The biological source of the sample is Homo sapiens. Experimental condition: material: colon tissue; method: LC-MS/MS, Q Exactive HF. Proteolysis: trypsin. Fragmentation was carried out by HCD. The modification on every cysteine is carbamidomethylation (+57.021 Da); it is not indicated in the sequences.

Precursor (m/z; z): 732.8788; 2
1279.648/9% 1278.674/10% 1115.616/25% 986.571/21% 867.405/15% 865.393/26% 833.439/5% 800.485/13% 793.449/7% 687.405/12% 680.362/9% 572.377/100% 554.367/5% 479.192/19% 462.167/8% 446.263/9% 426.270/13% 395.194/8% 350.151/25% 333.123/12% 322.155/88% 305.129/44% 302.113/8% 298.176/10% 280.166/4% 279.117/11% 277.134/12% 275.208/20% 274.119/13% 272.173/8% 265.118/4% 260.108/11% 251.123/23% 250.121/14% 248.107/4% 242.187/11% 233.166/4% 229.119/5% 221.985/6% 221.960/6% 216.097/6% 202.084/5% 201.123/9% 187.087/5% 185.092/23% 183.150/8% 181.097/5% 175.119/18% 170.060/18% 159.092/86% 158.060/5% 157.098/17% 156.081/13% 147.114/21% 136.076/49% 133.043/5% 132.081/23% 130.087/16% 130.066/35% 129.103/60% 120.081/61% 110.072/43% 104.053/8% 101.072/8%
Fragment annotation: 572.377 -> y5, 322.155 -> a2, 159.092 -> imm. W, 129.103 -> y1-H2O, 136.076 -> imm. Y, 1115.616 -> y9, 350.151 -> b2, 185.092 -> internal-PS, 986.571 -> y8, 147.114 -> y1, 275.208 -> y2, 479.192 -> b3, 157.098 -> internal-PS-CO, 130.087 -> y1-NH3, 426.270 -> internal-PSIK, 800.485 -> y7, 687.405 -> y6, 242.187 -> internal-IK, 298.176 -> internal-PSI, 1278.674 -> y10, 201.123 -> internal-SI, 554.367 -> y5-H2O, 229.119 -> internal-LD, 280.166 -> internal-PSI-H2O
Putative peptide: WYEWLDPSIKK
ID confidence: 99%
Modifications: none
Molecular formula: C72H101N15O18
Calculated mass: 1463.7449 Da
Protein: Cell division cycle 5-like protein (CDC5L, Q99459)
Protein positions: 50-60
Precursor neutral mass: 1463.743 Da